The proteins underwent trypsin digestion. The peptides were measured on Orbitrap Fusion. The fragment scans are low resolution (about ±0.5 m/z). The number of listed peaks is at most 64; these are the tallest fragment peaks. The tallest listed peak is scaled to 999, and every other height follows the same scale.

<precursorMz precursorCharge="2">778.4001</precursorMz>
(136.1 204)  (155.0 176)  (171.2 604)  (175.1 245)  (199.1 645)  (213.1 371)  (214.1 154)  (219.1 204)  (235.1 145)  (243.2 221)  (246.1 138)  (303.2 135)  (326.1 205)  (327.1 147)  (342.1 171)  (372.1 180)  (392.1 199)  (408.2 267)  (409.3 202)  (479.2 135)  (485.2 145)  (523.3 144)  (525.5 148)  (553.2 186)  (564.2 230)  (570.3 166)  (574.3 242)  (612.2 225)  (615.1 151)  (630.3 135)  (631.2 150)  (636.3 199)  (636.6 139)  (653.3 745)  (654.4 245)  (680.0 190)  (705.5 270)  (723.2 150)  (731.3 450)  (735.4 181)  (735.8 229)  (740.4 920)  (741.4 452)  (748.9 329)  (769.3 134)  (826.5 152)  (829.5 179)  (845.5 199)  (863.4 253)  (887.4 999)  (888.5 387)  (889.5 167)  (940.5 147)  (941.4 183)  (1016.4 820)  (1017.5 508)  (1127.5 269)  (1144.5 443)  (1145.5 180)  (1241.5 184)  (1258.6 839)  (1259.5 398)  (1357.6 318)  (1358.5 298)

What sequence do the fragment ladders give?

Precursor m/z 778.4001 at 2+ works out to 1554.786 Da neutral mass.

y series (read from the C-terminus; start 19.018, water plus a proton):
y1 175.1: +156.1 = R
y2 246.1: +71.0 = A
y3 409.3: +163.2 = Y
y5 653.3: +244.0 = a gap that may be D + E, or F + P, or L/I + M, or M(+15.99) + P (this step gives no order)
y6 740.4: +87.1 = S
y7 887.4: +147.0 = F
y8 1016.4: +129.0 = E
y9 1144.5: +128.1 = K/Q
y10 1258.6: +114.1 = N
y11 1357.6: +99.0 = V
Whole peptide (MH+) minus the last y ion: 198.2 = a gap that may be P + T, or V + V (this step gives no order)

From these steps alone: <gap 198.2>VN(K/Q)EFS<gap 244.0>YAR.

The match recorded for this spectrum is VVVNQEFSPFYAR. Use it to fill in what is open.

VV weighs 198.137, for the gap of 198.2.
PF weighs 244.121, for the gap of 244.0.
Total: 1554.783 Da calculated, 1554.786 Da from the precursor.

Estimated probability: 99%
What each peak is: 136.1 -> immonium Y, 171.2 -> a(2), 175.1 -> y(1), 199.1 -> b(2), 246.1 -> y(2), 392.1 -> y(3)-NH3, 409.3 -> y(3), 523.3 -> b(5)-NH3, 636.3 -> y(5)-NH3, 653.3 -> y(5), 654.4 -> y(5) isotope, 740.4 -> y(6), 741.4 -> y(6) isotope, 769.3 -> precursor-H2O^2, 887.4 -> y(7), 888.5 -> y(7) isotope, 1016.4 -> y(8), 1017.5 -> y(8) isotope, 1127.5 -> y(9)-NH3, 1144.5 -> y(9), 1145.5 -> y(9) isotope, 1258.6 -> y(10), 1259.5 -> y(10) isotope, 1357.6 -> y(11), 1358.5 -> y(11) isotope